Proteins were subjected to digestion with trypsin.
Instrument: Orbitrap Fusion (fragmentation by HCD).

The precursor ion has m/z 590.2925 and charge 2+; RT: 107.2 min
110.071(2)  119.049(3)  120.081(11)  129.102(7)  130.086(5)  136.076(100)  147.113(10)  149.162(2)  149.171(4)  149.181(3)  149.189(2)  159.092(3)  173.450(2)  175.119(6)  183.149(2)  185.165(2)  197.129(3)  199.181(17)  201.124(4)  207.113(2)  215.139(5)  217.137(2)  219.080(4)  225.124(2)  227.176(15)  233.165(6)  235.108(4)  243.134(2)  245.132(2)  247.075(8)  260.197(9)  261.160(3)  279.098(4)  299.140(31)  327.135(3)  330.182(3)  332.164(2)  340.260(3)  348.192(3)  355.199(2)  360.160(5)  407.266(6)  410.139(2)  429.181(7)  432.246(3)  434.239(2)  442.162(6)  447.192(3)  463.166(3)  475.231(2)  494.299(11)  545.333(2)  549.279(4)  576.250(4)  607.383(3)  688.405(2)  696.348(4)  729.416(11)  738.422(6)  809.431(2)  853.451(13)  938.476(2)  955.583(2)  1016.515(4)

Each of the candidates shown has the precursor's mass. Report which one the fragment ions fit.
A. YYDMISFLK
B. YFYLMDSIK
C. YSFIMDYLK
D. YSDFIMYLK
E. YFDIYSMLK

Answer A: YYDMISFLK.

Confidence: 0.99
Interpreted peaks: y1+ 147.113 | y2+ 260.197 | y3+ 407.266 | y4+ 494.299 | y5+ 607.383 | y6+ 738.422 | y7+ 853.451 | y8+ 1016.515 | b2+ 327.135 | b3+ 442.162 | y1-H2O+ 129.102 | y1-NH3+ 130.086 | a2+ 299.140 | int IS 201.124 | int SF-CO 207.113 | int MI-CO 217.137 | int DM-CO 219.080 | int FL-CO 233.165 | int SF 235.108 | int MI 245.132 | int DM 247.075 | int FL 261.160 | int YD 279.098 | int ISF-H2O 330.182 | int MIS 332.164 | int ISF 348.192 | int DMI 360.160 | int YDM 410.139 | int DMIS 447.192 | F immonium 120.081 | Y immonium 136.076